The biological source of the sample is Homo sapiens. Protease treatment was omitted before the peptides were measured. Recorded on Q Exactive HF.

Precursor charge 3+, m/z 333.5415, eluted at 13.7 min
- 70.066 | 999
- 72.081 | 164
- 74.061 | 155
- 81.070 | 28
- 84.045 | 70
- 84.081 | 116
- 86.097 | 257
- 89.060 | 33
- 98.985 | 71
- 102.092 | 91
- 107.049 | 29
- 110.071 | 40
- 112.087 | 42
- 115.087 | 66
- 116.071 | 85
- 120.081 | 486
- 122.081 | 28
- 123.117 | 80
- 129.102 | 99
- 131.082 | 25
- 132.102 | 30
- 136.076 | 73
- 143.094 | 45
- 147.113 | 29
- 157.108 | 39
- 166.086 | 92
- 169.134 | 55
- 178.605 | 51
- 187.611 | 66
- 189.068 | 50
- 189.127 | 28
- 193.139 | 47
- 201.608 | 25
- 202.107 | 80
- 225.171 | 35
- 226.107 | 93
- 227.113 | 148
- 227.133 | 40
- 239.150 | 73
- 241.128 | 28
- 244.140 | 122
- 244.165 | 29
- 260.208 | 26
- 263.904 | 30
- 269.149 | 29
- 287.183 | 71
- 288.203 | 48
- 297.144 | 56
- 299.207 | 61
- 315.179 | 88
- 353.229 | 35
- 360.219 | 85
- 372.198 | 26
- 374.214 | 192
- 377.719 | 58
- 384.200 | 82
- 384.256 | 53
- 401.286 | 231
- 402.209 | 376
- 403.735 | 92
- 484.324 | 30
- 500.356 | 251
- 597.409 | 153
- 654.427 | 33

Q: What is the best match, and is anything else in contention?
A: SRASPVRLL
Estimated confidence: very strong

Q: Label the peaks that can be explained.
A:
m/z 132.102: y1
m/z 401.286: y3
m/z 500.356: y4
m/z 597.409: y5
m/z 299.207: y5^2
m/z 244.140: b2
m/z 315.179: b3
m/z 402.209: b4
m/z 201.608: b4^2
m/z 377.719: b7^2
m/z 384.256: y3-NH3
m/z 227.113: b2-NH3
m/z 384.200: b4-H2O
m/z 241.128: b5-H2O^2
m/z 287.183: a3
m/z 374.214: a4
m/z 353.229: internal PVR
m/z 70.066: P immonium
m/z 72.081: V immonium
m/z 86.097: L/I immonium
m/z 112.087: R-NH3 immonium

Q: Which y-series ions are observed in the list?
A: y1, y3, y4 and y5.

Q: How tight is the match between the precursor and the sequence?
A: Using the theoretical m/z of 333.5417, one obtains an error of -0.6 ppm.